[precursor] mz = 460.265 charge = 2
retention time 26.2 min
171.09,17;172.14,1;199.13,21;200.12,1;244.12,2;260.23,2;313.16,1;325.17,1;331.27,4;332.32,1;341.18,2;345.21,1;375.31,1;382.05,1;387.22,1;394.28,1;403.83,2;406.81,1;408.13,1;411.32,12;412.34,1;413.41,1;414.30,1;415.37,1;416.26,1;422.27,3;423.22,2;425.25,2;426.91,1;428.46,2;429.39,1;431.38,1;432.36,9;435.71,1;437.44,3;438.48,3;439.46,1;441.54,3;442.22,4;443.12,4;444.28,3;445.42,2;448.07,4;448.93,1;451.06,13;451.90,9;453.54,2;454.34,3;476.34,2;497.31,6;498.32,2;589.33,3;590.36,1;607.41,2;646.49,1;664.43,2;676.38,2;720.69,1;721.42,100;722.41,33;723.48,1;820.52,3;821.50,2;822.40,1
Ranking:
* VVGGYLSPK 0.99
Modified residues: none
Share of listed intensity explained: 59%
Bonds covered: 3 of 8
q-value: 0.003
Measured neutral mass: 918.515 Da
Specificity: one end was not made by the enzyme
Identified fragments: a2 = 171.09, b2 = 199.13, y3 = 331.27, p-H2O 2+ = 451.06, y7 = 721.42, y7 13C = 722.41, y8 = 820.52

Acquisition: The spectra come from Orbitrap Fusion ETD, and fragmentation was by CID. Fragment tolerance: 0.5 m/z. Source: synthetic peptides.